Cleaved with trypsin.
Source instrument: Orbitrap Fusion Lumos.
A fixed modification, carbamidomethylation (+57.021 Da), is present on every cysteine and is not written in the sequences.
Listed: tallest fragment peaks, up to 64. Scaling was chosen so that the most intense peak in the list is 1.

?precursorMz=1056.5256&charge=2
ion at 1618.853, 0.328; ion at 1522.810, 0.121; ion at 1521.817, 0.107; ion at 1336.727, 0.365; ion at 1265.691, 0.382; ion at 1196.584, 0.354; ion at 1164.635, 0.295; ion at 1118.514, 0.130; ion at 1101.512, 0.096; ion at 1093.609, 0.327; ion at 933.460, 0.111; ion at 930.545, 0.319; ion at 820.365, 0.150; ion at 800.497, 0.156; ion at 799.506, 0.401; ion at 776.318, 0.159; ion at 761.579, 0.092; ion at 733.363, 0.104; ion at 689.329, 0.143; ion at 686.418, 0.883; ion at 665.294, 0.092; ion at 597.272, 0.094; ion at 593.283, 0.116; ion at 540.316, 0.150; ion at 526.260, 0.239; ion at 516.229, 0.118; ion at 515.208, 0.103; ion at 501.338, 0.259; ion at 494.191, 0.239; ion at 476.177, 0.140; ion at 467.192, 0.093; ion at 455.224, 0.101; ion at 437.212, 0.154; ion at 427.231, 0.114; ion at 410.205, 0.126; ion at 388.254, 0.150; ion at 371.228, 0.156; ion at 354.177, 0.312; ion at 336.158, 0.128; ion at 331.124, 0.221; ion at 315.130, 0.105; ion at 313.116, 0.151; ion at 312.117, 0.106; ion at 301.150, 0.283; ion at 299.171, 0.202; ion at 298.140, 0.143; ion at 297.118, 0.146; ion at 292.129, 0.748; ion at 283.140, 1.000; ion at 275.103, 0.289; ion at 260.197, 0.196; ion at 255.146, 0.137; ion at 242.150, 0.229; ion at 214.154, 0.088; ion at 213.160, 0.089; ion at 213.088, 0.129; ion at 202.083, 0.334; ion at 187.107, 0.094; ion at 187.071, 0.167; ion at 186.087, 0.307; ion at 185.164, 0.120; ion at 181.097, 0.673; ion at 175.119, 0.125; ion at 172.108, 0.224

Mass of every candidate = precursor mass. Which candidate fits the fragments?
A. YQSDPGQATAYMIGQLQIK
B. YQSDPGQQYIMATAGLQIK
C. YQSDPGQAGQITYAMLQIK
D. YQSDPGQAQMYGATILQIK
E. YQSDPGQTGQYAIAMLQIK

The answer is A.

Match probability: 99%
Marked peaks:
m/z 283.140: int(PGQ)
m/z 686.418: y6
m/z 292.129: b2
m/z 799.506: y7
m/z 1265.691: y11
m/z 1336.727: y12
m/z 1618.853: y15
m/z 1093.609: y9
m/z 930.545: y8
m/z 354.177: int(PGQA)
m/z 186.087: int(GQ)
m/z 1164.635: y10
m/z 275.103: b2-NH3
m/z 301.150: int(QAT)
m/z 501.338: y4
m/z 526.260: int(PGQATA)
m/z 494.191: b4
m/z 242.150: int(QL)
m/z 331.124: int(QSD)
m/z 299.171: int(IGQ)
m/z 260.197: y2
m/z 776.318: b7
m/z 371.228: y3-NH3
m/z 313.116: int(QSD-H2O)
m/z 388.254: y3
m/z 476.177: b4-H2O
m/z 213.088: int(DP)
m/z 336.158: int(TAY)
m/z 1522.810: y14 isotope
m/z 427.231: int(GQLQ)
m/z 1521.817: y14
m/z 455.224: int(PGQAT)
m/z 467.192: int(TAYM)
m/z 214.154: int(QL-CO)